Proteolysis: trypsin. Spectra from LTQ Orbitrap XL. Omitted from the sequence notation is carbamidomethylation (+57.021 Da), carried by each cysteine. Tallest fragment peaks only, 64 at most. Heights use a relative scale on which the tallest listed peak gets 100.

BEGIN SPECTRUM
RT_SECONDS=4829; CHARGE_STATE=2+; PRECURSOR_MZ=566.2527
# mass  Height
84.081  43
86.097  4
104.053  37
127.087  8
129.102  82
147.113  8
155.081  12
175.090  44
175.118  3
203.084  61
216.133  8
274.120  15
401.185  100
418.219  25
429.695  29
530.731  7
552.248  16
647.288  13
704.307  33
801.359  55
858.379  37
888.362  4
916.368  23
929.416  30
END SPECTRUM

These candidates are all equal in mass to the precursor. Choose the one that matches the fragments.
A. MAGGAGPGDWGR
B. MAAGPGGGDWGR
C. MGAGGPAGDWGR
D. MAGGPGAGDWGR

Best fit: B

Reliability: 0.99
Assignments: 104.053 is imm(M) | 127.087 is int. GP-CO | 155.081 is int. GP | 175.090 is a2+ | 175.118 is y1+ | 203.084 is b2+ | 274.120 is b3+ | 401.185 is y8++ | 418.219 is y3+ | 429.695 is y9++ | 647.288 is y6+ | 704.307 is y7+ | 801.359 is y8+ | 858.379 is y9+ | 929.416 is y10+